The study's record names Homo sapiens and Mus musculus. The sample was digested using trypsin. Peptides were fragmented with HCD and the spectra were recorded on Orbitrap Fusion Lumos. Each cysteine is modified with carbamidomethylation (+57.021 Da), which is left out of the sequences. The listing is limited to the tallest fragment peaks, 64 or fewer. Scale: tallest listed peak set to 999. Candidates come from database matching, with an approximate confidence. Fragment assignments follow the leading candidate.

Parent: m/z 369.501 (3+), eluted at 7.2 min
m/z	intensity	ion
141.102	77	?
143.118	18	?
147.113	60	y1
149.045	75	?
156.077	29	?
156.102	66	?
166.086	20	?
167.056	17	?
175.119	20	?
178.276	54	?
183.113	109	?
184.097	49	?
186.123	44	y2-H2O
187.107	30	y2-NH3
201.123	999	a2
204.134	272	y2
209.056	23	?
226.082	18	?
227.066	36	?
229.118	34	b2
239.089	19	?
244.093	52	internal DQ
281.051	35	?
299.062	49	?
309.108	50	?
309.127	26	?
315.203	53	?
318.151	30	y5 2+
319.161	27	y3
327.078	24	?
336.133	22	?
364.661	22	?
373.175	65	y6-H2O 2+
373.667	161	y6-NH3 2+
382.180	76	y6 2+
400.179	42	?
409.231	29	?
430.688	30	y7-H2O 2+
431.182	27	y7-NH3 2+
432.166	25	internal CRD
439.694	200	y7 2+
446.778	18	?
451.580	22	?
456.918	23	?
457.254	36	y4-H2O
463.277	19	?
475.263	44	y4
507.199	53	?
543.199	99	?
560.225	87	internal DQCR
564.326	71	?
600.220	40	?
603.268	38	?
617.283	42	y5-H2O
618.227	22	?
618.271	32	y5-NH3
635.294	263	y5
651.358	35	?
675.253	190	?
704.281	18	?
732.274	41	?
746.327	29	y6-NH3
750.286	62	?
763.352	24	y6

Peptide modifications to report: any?
Nope.

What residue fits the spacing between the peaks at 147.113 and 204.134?
The gap equals 57.021 and corresponds to glycine (G), which has a residue mass of 57.021.

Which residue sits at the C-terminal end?
K = lysine.

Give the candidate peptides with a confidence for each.
DLDQCRDGK (99%)

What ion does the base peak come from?
Peak at m/z 201.123, assigned a2: the first 2 residues (DL), charge 1+, minus CO.

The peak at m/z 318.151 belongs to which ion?
The peak at m/z 318.151 is the ion y5 2+, which here means the last 5 residues (CRDGK), charge 2+.

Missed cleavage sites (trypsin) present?
1, after R6.

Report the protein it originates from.
Protein S100-A10 (S100A10, P60903, Homo sapiens), residues 58 to 66; number of other genes with the same peptide: 1.